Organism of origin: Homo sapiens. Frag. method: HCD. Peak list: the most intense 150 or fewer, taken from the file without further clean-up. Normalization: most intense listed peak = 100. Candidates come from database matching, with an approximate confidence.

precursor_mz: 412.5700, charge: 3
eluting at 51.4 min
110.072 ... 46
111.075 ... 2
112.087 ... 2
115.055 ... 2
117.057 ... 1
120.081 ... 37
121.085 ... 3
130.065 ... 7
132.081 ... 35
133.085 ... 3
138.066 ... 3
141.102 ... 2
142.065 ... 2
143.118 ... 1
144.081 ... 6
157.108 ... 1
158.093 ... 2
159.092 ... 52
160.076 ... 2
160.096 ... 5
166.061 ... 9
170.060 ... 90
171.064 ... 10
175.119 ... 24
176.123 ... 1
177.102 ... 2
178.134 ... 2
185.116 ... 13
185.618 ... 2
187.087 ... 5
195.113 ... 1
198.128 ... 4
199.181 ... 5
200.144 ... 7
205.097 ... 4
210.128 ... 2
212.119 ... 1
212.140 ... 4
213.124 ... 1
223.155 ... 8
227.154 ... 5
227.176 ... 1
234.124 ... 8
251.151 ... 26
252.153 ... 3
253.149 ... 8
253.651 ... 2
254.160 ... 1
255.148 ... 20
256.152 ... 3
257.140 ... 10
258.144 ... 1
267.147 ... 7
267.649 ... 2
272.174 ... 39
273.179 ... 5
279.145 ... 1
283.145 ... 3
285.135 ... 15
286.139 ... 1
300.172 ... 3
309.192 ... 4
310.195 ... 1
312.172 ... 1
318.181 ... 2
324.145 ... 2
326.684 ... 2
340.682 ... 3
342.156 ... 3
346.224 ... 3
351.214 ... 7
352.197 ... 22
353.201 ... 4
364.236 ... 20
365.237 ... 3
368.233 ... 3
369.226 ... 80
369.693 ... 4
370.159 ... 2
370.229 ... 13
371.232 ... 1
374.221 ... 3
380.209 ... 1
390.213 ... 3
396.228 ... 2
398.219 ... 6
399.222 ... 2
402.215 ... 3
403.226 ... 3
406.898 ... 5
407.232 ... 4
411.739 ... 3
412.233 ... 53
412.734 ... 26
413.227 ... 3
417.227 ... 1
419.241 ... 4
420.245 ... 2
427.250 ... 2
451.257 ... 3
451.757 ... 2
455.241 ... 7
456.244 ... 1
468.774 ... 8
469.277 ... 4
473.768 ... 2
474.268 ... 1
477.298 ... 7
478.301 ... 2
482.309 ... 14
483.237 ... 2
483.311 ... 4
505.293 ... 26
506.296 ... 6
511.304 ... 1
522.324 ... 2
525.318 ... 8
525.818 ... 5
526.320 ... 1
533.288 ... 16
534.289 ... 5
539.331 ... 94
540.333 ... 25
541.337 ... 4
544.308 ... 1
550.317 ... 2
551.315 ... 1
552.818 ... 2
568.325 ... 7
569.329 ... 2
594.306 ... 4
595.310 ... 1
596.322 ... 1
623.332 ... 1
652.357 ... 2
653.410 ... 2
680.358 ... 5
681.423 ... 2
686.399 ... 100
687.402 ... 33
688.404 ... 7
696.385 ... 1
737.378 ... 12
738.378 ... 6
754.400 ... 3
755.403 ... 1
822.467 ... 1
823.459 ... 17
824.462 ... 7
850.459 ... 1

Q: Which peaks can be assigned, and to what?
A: 175.119 y1 +R; 272.174 y2 +P; 369.226 y3 +P; 185.116 y3++; 482.309 y4 +L; 539.331 y5 +G; 686.399 y6 +F; 823.459 y7 +H; 468.774 y8++ +L; 525.318 y9++ +I; 300.172 b2 +WI; 550.317 b4 +LH; 754.400 b6 +FG; 157.108 y1-H2O; 158.093 y1-NH3; 254.160 y2-H2O; 255.148 y2-NH3; 351.214 y3-H2O; 352.197 y3-NH3; 473.768 b8-H2O++; 406.898 precursor-NH3+++; 177.102 internal FG-CO; 195.113 internal PP; 199.181 internal IL-CO; 205.097 internal FG; 223.155 internal LH-CO; 227.176 internal IL; 251.151 internal LH; 257.140 internal HF-CO; 285.135 internal HF; 318.181 internal FGL; 342.156 internal HFG; 364.236 internal ILH; 398.219 internal LHF; 455.241 internal LHFG; 511.304 internal ILHF; 110.072 imm(H); 112.087 imm(R-NH3); 120.081 imm(F); 159.092 imm(W); 111.075 imm(H) M+1; 121.085 imm(F) M+1; 160.096 imm(W) M+1; 176.123 y1 M+1; 185.618 y3++ M+1; 252.153 internal LH M+1; 256.152 y2-NH3 M+1; 258.144 internal HF-CO M+1; 273.179 y2 M+1; 286.139 internal HF M+1; 353.201 y3-NH3 M+1; 365.237 internal ILH M+1; 370.229 y3 M+1; 371.232 y3 M+2; 399.222 internal LHF M+1; 407.232 precursor-NH3+++ M+1; 456.244 internal LHFG M+1; 469.277 y8++ M+1; 474.268 b8-H2O++ M+1; 483.311 y4 M+1; 525.818 y9++ M+1; 526.320 y9++ M+2; 540.333 y5 M+1; 541.337 y5 M+2; 687.402 y6 M+1; 688.404 y6 M+2; 755.403 b6 M+1; 824.462 y7 M+1

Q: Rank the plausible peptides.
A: WILHFGLPPR
Conf.: 90%

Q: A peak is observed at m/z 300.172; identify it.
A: m/z 300.172 represents b2, namely the first 2 residues (WI), charge 1+.